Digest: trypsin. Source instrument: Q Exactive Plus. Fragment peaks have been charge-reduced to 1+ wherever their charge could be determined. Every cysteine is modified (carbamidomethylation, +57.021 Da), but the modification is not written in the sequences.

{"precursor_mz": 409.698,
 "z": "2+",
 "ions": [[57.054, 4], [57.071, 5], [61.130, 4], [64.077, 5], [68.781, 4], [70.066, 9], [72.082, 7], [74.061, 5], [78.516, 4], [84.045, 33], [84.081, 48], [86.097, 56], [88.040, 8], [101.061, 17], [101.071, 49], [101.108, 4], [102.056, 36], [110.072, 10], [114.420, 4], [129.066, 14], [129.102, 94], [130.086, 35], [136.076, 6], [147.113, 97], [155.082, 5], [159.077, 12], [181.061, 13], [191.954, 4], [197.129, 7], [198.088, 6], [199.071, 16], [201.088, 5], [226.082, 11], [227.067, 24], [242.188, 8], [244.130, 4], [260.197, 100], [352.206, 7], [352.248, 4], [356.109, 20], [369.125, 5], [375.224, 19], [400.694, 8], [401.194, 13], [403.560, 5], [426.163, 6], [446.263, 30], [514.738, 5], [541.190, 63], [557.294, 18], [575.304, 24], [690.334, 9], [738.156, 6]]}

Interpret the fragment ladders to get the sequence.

Precursor (2+) at m/z 409.698: neutral mass 817.381 Da.

The y ladder begins at 19.018 (water plus a proton) and is read from the C-terminus:
y1 147.113: +128.095 = K
y2 260.197: +113.084 = L/I
y3 375.224: +115.027 = D
y4 446.263: +71.039 = A
y5 575.304: +129.041 = E
y6 690.334: +115.030 = D
Going from the last y ion to the whole peptide (MH+): 128.05 = Q

We match the spectrum to QDEADIK, calculated mass 817.382 Da. The mass differences alone cannot distinguish L from I.

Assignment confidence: 0.99
Peaks accounted for: 147.11 is y1, 260.20 is y2, 375.22 is y3, 446.26 is y4, 575.30 is y5, 690.33 is y6, 129.10 is y1-H2O, 130.09 is y1-NH3, 242.19 is y2-H2O, 557.29 is y5-H2O, 226.08 is b2-H2O, 227.07 is b2-NH3, 356.11 is b3-NH3, 426.16 is b4-H2O, 541.19 is b5-H2O, 101.07 is a1, 400.69 is precursor-H2O++, 201.09 is internal EA, 84.05 is imm E-H2O, 84.08 is imm K-NH3, 86.10 is imm L/I, 88.04 is imm D, 101.11 is imm K, 102.06 is imm E